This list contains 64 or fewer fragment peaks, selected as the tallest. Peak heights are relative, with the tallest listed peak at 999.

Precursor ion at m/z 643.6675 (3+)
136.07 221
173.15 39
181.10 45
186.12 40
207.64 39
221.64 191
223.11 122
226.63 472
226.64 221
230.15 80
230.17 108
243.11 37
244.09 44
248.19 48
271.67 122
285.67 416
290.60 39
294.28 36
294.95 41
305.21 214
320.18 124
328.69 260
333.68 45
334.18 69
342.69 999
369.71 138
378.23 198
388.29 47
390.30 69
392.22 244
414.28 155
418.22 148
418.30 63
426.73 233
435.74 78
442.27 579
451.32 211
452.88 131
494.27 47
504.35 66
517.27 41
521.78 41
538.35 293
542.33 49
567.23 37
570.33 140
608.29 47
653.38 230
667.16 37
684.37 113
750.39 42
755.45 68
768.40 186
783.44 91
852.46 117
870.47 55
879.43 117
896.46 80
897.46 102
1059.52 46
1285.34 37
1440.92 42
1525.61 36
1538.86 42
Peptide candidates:
  [+304.2071]-HQNVSYQDDSK[+304.2071] | 99%
Theoretical neutral mass: 1927.9885 Da | Backbone bonds with an ion: 10 of 10 | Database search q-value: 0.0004 | From protein: L-aminoadipate-semialdehyde dehydrogenase-phosphopantetheinyl transferase (Aasdhppt, Q9CQF6) | Protein positions: 253-263 | Residues the ladder does not order: none
Peak assignments: 136.07 Y immonium, 221.64 b1²⁺, 243.11 internal QN, 244.09 internal QD, 285.67 b2²⁺, 305.21 cleaved tag, 333.68 b3-H2O²⁺, 334.18 b3-NH3²⁺, 342.69 b3²⁺, 392.22 b4²⁺, 414.28 a1, 426.73 b5-H2O²⁺, 435.74 b5²⁺, 442.27 b1, 451.32 y1, 517.27 b6²⁺, 538.35 y2, 542.33 a2, 570.33 b2, 653.38 y3, 684.37 b3, 750.39 y4-H2O, 755.45 a4, 768.40 y4, 783.44 b4, 852.46 b5-H2O, 870.47 b5, 879.43 y5-NH3, 896.46 y5, 1059.52 y6

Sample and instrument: The sample under study is from Mus musculus. The protease used was trypsin. How were the spectra acquired? On Orbitrap Exploris 480, using HCD.